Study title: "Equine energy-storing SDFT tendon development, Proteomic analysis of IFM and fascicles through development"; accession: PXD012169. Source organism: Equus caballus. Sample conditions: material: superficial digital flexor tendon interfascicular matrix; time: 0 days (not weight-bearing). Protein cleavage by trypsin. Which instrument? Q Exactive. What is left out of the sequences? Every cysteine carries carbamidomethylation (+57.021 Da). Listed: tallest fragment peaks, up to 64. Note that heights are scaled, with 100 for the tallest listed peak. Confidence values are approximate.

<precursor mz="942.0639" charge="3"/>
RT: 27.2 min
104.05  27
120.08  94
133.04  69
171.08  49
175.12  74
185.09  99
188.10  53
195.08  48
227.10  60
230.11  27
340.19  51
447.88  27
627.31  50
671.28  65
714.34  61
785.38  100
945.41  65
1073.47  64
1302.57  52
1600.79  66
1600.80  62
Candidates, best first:
- NPEGCLPCFCMGVTQQCASSTYTR	0.90
Modifications: only the fixed ones | Elemental formula: C114H178N34O40S5 | Theoretical neutral mass: 2823.1543 Da | Mass error: +5.5 ppm | Share of listed intensity explained: 68% | Cleavages seen: 8 of 23 | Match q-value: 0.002 | Protein match: Basement membrane-specific heparan sulfate proteoglycan core protein (HSPG2, F7DMY7) | Location: 1340-1363 | Protein's organism: Equus caballus | Neutral mass: 2823.170 Da | Stretches of unproven order: N1-L6, P7-V13, T14-Q15, S20-T23
Assigned peaks:
785.38	y7
120.08	Imm-F
175.12	y1
133.04	Imm-C(cam)
671.28	b6
945.41	y8
1073.47	y9
714.34	y6
227.10	internal PE
1302.57	y11
627.31	y5
195.08	b2-17
104.05	Imm-M
230.11	internal TQ